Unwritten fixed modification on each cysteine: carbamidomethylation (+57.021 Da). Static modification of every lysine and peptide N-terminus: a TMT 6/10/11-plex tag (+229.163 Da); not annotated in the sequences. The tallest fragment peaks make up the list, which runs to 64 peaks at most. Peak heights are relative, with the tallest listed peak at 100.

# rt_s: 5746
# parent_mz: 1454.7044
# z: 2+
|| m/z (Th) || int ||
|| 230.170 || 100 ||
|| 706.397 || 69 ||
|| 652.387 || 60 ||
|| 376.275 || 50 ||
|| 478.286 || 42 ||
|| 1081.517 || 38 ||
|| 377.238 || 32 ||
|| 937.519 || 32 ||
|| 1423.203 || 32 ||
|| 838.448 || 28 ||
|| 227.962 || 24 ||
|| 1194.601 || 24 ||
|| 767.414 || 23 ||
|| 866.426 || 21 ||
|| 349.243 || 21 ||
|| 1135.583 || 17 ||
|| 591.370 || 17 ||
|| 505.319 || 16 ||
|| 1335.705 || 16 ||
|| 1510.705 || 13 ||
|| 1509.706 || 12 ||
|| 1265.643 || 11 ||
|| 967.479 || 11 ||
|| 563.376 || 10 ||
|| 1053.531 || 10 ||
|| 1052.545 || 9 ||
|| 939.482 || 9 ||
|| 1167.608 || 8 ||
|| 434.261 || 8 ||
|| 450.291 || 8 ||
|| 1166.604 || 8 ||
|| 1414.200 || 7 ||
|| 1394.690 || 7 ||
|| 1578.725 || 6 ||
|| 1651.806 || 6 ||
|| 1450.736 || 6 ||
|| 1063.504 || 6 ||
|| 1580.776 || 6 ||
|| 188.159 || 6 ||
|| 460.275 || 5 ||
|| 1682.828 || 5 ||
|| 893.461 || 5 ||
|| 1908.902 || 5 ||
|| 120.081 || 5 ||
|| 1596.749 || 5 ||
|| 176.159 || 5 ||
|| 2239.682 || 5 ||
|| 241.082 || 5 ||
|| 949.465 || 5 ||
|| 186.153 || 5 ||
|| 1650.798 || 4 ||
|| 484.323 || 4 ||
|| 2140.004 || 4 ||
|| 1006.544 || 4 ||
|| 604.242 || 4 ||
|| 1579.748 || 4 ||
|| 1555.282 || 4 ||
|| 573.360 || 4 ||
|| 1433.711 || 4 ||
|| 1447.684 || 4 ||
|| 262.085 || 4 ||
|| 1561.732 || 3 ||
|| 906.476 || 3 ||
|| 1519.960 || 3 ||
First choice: FTIDCTNIAEDSIM(+15.99)DVADFEK - firm, 99%
Mods: oxidation on M14 | Formula: C120[13C]8H200N26[15N]2O44S2 | Share of listed intensity explained: 81% | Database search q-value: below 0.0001 | Source protein: Large ribosomal subunit protein eL22 (RpL22, P50887) | Species: Drosophila melanogaster | Precursor neutral mass: 2907.394 Da
Fragment annotation:
120.081,F immonium
230.170,intact tag
262.085,int(CT)
349.243,a1
376.275,y1
377.238,b1
450.291,a2
460.275,b2-H2O
478.286,b2
505.319,y2
563.376,a3
573.360,b3-H2O
591.370,b3
652.387,y3
706.397,b4
767.414,y4
838.448,y5
866.426,b5
937.519,y6
939.482,a6
949.465,b6-H2O
967.479,b6
1052.545,y7
1063.504,b7-H2O
1081.517,b7
1135.583,y8-CH4SO
1166.604,a8
1167.608,a8 isotope
1194.601,b8
1265.643,b9
1335.705,y10-CH4SO
1394.690,b10
1509.706,b11
1510.705,b11 isotope
1578.725,b12-H2O
1596.749,b12
1650.798,y13-CH4SO
1651.806,y13-CH4SO isotope

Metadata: The sample material stems from Drosophila melanogaster. Recorded for this sample: material: embryos; time: 18-24 h after egg laying; extract: anti-HA immunoprecipitation; mixed conditions: BRWD3-HA IP and Oregon-R control IP, 3 replicates each. Proteolysis was carried out with trypsin. The measurements used Orbitrap Fusion as the mass spectrometer and HCD for fragmentation.